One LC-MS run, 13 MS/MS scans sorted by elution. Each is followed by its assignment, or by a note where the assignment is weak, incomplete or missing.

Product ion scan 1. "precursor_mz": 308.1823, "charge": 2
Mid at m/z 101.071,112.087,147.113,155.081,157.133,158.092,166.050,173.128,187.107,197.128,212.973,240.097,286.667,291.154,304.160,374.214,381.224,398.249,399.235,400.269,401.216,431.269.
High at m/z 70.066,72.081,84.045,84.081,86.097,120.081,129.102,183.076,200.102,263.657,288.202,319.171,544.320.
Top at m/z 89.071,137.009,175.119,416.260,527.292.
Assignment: unknown
Observed mass: 614.350 Da

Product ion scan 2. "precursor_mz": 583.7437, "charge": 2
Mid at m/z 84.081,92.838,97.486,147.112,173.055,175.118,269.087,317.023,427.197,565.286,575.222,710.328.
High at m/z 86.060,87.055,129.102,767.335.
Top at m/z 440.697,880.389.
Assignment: unknown
Observed mass: 1165.473 Da

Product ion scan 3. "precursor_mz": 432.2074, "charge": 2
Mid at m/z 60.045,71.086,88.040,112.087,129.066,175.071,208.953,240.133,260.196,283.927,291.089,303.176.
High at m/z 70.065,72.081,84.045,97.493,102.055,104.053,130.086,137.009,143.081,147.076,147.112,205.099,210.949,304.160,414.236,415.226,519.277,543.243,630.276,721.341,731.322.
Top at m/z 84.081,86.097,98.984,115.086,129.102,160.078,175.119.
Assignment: AASDDGSLK
How sure: likely
Observed mass: 862.400 Da
Assigned peaks: 60.045 is S immonium, 84.081 is K-NH3 immonium, 86.097 is L/I immonium, 88.040 is D immonium, 115.086 is a2, 129.102 is y1-H2O, 130.086 is y1-NH3, 143.081 is b2, 147.112 is y1, 260.196 is y2, 519.277 is y5, 721.341 is y7

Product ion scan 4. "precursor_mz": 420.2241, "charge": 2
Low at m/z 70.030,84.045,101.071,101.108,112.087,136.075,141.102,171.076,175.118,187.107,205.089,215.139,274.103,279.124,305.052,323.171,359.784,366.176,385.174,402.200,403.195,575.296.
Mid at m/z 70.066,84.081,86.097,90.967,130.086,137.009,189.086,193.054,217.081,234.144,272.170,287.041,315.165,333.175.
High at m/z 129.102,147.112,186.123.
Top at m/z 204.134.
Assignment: GKESHPGK
How sure: long shot
Observed mass: 838.434 Da
Assigned peaks: 70.066 is P immonium, 84.045 is E-H2O immonium, 84.081 is K-NH3 immonium, 101.108 is K immonium, 129.102 is y1-H2O, 130.086 is y1-NH3, 147.112 is y1, 186.123 is b2, 187.107 is y2-NH3, 189.086 is int. ES-CO, 204.134 is y2, 217.081 is int. ES, 315.165 is b3, 385.174 is b4-NH3, 402.200 is b4

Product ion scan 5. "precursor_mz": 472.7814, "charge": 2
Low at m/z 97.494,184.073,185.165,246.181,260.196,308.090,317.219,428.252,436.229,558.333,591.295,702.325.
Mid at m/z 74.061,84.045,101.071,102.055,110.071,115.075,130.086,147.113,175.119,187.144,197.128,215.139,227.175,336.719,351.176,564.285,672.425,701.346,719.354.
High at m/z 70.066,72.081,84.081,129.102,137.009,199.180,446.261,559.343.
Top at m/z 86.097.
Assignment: not identified
Observed mass: 943.548 Da

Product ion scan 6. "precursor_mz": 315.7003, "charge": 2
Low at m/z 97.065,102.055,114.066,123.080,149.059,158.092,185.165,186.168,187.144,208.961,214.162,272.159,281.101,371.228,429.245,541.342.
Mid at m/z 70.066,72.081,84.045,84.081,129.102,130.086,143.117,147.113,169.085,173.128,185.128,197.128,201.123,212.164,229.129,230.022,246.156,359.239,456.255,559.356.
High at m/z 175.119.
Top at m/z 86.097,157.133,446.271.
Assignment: unidentified
Observed mass: 629.386 Da

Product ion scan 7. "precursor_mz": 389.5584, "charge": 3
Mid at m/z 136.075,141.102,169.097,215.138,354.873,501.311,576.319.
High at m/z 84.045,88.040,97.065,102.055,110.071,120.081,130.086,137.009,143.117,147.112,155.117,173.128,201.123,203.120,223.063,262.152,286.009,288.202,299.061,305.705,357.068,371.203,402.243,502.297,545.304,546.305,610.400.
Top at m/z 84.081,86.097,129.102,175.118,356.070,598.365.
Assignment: NKQPTPVNIR
How sure: very likely
Elemental formula: C50H87N17O15
Error: -2.9 ppm
Explained intensity: 34%
Observed mass: 1165.653 Da
Assigned peaks: 84.045 is Q-NH3 immonium, 84.081 is K-NH3 immonium, 86.097 is L/I immonium, 175.118 is y1, 288.202 is y2, 371.203 is b3, 402.243 is y3, 501.311 is y4, 598.365 is y5

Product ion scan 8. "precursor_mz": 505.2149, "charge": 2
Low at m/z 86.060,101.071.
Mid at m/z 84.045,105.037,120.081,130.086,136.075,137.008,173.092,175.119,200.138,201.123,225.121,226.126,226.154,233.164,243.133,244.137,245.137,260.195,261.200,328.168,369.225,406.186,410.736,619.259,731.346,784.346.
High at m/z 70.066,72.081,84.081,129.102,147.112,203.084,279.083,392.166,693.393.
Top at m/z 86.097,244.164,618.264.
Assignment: not identified
Observed mass: 1008.415 Da

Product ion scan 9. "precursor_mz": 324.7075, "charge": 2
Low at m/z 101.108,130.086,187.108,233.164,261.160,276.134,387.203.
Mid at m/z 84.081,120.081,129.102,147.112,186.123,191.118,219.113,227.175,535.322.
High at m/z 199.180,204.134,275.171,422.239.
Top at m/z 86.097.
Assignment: no confident match
Observed mass: 647.400 Da

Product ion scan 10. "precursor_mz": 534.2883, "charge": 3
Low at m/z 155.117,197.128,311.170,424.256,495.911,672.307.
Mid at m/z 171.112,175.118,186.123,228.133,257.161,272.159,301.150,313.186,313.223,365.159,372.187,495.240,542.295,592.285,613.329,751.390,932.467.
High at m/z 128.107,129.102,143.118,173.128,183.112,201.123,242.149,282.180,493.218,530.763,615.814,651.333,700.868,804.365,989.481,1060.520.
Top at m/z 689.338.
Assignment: no confident match
Observed mass: 1599.843 Da

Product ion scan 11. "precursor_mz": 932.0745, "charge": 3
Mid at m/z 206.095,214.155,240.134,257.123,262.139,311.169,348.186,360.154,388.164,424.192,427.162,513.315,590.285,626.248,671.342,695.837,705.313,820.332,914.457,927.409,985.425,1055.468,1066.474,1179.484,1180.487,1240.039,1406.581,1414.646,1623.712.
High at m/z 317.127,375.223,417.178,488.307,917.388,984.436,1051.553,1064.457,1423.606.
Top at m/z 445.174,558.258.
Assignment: no confident match
Observed mass: 2793.202 Da

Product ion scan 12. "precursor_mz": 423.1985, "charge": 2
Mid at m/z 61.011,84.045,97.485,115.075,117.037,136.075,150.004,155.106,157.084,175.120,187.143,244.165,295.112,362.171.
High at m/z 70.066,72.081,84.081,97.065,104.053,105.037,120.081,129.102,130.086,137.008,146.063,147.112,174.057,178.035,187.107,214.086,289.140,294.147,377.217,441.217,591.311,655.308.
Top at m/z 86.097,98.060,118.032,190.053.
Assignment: not identified
Observed mass: 844.382 Da

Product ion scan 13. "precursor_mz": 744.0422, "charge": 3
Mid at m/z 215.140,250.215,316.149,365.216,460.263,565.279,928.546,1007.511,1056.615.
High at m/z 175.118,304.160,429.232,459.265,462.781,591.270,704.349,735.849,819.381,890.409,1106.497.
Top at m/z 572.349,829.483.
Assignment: no reliable match
Observed mass: 2229.105 Da

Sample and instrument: Species in the dataset: Macaca mulatta and Rattus norvegicus. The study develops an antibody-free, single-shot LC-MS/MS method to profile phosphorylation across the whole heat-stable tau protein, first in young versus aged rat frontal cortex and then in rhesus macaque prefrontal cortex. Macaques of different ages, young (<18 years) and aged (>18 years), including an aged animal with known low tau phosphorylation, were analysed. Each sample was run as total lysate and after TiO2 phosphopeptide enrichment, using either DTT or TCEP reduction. Sample details: material: dorsolateral prefrontal cortex; time: 19.5 years of age; age group: aged, low tau phosphorylation; extract: heat-stable fraction, total lysate (unenriched). Cleaved with trypsin. MS used: Q Exactive.